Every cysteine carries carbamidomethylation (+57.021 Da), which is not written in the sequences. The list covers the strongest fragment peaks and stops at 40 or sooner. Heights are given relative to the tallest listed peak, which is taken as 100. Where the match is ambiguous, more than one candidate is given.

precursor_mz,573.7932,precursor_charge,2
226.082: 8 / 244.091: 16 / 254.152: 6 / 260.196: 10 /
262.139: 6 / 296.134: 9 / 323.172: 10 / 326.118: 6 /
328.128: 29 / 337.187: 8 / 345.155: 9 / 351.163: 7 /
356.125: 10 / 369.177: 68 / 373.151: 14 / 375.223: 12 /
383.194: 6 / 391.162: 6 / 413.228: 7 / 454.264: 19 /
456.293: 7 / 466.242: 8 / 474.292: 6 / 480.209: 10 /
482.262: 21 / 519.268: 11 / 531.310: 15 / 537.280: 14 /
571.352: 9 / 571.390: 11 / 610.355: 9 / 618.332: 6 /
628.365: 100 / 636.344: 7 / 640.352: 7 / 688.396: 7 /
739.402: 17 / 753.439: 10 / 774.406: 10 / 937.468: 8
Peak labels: 260.196 [y2 +IK] | 375.223 [y3 +D] | 474.292 [y4 +V] | 531.310 [y5 +G] | 628.365 [y6 +P] | 244.091 [b2 +EN] | 391.162 [b3 +F] | 610.355 [y6-H2O] | 739.402 [y7-NH3] | 226.082 [b2-H2O] | 373.151 [b3-H2O] | 254.152 [internal-PGV] | 369.177 [internal-PGVD] | 482.262 [internal-PGVDI]
Assignment: ENFQPGVDIK - near certain, 99%
Molecular formula: C51H79N13O17
Calculated monoisotopic mass: 1145.5717 Da
Mass error: +0.1 ppm
Bonds covered: 7 of 9
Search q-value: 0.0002
Observed mass: 1145.572 Da
Order taken from the database: E1-N2, I9-K10

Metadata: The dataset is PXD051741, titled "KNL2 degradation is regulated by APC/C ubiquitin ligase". In terms of species, the sample is from Arabidopsis thaliana. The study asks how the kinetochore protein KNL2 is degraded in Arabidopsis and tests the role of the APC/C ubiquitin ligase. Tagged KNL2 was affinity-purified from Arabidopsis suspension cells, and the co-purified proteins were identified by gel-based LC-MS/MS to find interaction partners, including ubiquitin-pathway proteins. Conditions of this sample: extract: IgG bead affinity purification, in-gel tryptic digest. Protease for the digest: trypsin. Measured on maXis.